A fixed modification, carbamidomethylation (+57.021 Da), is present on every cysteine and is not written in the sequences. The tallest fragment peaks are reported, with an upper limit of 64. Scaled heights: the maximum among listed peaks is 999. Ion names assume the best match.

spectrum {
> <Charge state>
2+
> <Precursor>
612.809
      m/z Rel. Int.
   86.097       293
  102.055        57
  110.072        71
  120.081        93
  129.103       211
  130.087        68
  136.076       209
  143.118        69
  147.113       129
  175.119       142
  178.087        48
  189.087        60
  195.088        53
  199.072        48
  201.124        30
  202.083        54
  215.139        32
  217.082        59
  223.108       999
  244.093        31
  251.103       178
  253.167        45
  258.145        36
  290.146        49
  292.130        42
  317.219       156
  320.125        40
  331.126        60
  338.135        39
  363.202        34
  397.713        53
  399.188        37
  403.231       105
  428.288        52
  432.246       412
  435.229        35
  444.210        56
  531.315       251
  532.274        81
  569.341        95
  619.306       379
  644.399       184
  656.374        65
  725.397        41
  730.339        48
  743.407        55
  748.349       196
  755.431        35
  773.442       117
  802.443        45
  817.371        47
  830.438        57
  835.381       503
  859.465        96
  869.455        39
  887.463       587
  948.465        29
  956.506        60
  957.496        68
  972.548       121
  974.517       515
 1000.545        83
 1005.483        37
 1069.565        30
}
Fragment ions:
- y1 +K, 147.113
- y3 +GI, 317.219
- y4 +N[Deamidated], 432.246
- y5 +V, 531.315
- y6 +L, 644.399
- y7 +E, 773.442
- y9 +SN, 974.517
- b2 +SY, 251.103
- b3 +S, 338.135
- y1-H2O, 129.103
- y1-NH3, 130.087
- y7-H2O, 755.431
- y9-H2O, 956.506
- y9-NH3, 957.496
- b3-H2O, 320.125
- a2, 223.108
- int(SN), 202.083
- int(NE), 244.093
- int(SNE), 331.126
- int(SNEL), 444.210
- imm L/I, 86.097
- imm E, 102.055
- imm Y, 136.076
Rank 1: SYSNELVN[Deamidated]GIK (secure, 99%)
Elemental formula: C53H85N13O20
Intensity explained: 52%
Observed mass: 1223.603 Da

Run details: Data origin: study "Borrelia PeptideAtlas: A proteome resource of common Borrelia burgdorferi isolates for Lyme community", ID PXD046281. Organism of origin: Borreliella burgdorferi. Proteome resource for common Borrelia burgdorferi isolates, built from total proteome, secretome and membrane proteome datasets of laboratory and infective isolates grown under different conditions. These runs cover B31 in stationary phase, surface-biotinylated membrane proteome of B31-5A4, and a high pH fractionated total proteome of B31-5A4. Sample details: run type: fraction series; strain: B31-5A4; extract: total proteome, high pH reversed-phase fractionation; fraction: fraction 8.